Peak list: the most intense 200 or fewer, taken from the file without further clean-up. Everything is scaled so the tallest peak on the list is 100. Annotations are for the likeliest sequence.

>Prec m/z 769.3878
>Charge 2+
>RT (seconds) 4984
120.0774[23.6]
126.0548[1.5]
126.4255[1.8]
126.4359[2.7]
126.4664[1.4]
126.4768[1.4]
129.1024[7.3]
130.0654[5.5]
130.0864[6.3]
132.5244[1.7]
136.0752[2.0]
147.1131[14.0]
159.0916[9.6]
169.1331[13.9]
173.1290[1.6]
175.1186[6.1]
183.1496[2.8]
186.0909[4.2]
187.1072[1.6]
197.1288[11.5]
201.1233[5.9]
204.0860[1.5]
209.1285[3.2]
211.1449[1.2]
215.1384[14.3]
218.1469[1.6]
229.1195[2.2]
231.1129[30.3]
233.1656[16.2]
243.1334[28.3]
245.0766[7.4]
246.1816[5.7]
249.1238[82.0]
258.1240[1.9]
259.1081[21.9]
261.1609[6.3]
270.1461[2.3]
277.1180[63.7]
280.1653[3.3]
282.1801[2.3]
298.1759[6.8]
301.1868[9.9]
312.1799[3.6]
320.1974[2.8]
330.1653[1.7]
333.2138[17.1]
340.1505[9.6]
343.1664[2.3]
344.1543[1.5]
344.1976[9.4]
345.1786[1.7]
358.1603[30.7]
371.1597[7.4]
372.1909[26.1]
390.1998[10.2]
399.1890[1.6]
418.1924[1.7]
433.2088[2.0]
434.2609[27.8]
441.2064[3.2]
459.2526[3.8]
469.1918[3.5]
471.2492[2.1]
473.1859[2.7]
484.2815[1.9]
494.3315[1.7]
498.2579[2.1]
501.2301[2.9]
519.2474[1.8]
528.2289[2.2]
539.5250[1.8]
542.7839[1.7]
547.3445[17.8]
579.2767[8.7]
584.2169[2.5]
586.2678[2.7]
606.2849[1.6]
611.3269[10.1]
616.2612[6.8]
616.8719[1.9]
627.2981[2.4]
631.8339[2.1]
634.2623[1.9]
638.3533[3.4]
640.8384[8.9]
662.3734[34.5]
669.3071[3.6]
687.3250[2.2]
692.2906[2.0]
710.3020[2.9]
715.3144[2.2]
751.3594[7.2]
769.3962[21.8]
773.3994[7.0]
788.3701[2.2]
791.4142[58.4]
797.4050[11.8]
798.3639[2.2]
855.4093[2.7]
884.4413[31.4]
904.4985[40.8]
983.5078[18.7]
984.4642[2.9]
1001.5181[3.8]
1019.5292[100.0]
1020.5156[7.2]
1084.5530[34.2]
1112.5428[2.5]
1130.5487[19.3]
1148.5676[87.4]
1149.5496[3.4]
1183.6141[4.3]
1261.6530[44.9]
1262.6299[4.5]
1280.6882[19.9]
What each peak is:
| m/z | ion |
|---|---|
| 147.1131 | y1 |
| 246.1816 | y2 |
| 333.2138 | y3 |
| 434.2609 | y4 |
| 547.3445 | y5 |
| 662.3734 | y6 |
| 791.4142 | y7 |
| 904.4985 | y8 |
| 1019.5292 | y9 |
| 1148.5676 | y10 |
| 1261.6530 | y11 |
| 277.1180 | b2 |
| 390.1998 | b3 |
| 519.2474 | b4 |
| 129.1024 | y1-H2O |
| 130.0864 | y1-NH3 |
| 773.3994 | y7-H2O |
| 1001.5181 | y9-H2O |
| 1130.5487 | y10-H2O |
| 259.1081 | b2-H2O |
| 372.1909 | b3-H2O |
| 501.2301 | b4-H2O |
| 616.2612 | b5-H2O |
| 249.1238 | a2 |
| 187.1072 | internal-SV |
| 197.1288 | internal-LT-H2O |
| 201.1233 | internal-DL-CO |
| 215.1384 | internal-LT |
| 229.1195 | internal-DL |
| 233.1656 | internal-FL-CO |
| 243.1334 | internal-LE |
| 245.0766 | internal-ED |
| 261.1609 | internal-FL |
| 330.1653 | internal-DLT |
| 340.1505 | internal-LED-H2O |
| 358.1603 | internal-LED |
| 473.1859 | internal-DLED |
Peptide: EFLEDLEDLTSVK
How sure: 99%
Elemental formula: C68H108N14O26
Calculated mass: 1536.7559 Da
Precursor error: +3.3 ppm
Precursor neutral mass: 1536.761 Da
Order not shown by the fragments: E1-F2

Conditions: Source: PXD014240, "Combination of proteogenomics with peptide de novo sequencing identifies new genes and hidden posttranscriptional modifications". Species sampled: Sordaria macrospora. Sample details: strain: R19027 (wild type); genotype: wild type; genome: PRJNA391581; material: mycelium; time: 7 days; medium: BMM liquid medium; method: trypsin digestion, pH 8. Proteins were proteolysed with trypsin.